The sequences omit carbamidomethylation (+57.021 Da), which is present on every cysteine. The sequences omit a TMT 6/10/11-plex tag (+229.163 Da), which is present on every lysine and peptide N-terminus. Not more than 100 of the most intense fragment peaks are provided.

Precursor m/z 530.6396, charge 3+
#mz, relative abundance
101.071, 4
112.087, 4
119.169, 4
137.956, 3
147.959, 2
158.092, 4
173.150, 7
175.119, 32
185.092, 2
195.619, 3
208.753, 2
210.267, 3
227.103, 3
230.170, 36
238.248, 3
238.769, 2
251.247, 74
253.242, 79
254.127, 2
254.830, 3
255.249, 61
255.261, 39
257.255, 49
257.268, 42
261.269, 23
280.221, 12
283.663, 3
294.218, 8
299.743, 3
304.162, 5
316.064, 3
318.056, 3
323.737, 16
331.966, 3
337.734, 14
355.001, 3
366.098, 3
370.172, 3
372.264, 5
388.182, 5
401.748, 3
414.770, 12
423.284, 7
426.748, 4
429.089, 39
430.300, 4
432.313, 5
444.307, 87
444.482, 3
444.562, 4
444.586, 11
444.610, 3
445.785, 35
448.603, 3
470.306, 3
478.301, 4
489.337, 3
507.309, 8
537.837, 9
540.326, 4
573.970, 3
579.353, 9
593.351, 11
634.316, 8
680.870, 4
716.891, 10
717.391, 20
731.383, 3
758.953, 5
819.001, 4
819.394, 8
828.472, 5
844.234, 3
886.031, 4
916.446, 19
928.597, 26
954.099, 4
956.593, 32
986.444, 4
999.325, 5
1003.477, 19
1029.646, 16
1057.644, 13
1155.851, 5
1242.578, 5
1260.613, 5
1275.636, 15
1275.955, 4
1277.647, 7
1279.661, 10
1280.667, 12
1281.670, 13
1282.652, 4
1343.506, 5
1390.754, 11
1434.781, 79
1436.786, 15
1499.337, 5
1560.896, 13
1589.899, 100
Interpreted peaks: immonium Q = 101.071 | immonium R-NH3 = 112.087 | y1-NH3 = 158.092 | y1 = 175.119 | tag ion = 230.170 | b1^2 = 294.218 | y2 = 304.162 | b2^2 = 337.734 | y3-NH3 = 388.182 | b4^2 = 414.770 | b7^2 = 593.351 | y5 = 634.316 | y7 = 819.394 | y8 = 916.446 | a5 = 928.597 | b5 = 956.593 | y9-NH3 = 986.444 | y9 = 1003.477 | a6 = 1029.646 | b6 = 1057.644 | prec = 1589.899
Proposed peptide: KSPGQTQTER, 90%
Modified residues: only the fixed ones
Formula: C61[13C]8H118N18[15N]2O22
Precursor mass error: +2.0 ppm
Backbone bonds with an ion: 9 of 9
Source protein: Dpy-19-like 1, like (H. sapiens) (A0A3Q2EDF3)
Position in protein: 11-20
Observed mass: 1588.897 Da
Residues whose order the peaks leave open: none

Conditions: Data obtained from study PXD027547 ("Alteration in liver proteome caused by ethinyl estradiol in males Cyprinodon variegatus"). This sample is of Cyprinodon variegatus origin. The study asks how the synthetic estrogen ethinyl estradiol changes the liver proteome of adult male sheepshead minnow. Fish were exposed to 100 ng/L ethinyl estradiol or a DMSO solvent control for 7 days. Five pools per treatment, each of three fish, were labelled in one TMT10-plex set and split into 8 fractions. Sample conditions: run type: fraction series; material: liver; sex: male; TMT mix: 5 ethinyl estradiol 100 ng/L pools and 5 solvent control (DMSO) pools; time: 7 days exposure. The protein sample was treated with trypsin for digestion. Which instrument? LTQ Orbitrap Elite.